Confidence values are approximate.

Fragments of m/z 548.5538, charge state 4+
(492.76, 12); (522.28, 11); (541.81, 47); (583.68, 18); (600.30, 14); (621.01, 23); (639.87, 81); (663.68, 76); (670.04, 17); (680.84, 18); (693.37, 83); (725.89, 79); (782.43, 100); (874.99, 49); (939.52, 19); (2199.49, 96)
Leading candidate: LAEEGKLD[Carbamidomethyl]PVVGRQPQIER 40%; alternatively another sequence or form 60%
Observed mass: 2190.186 Da
Annotation: y9^2+ (541.81), y11^2+ (639.87), y18^3+ (693.37), y12^2+ (725.89), y13^2+ (782.43), y15^2+ (874.99), y16^2+ (939.52)

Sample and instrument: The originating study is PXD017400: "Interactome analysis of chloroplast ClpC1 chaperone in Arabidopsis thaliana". Organism(s): Arabidopsis thaliana. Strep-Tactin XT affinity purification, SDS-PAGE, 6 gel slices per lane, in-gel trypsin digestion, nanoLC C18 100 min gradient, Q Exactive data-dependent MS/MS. Recorded for this sample: material: rosette leaf, StrepTactin affinity eluate. The digestion used trypsin. The peptides were measured on Q Exactive.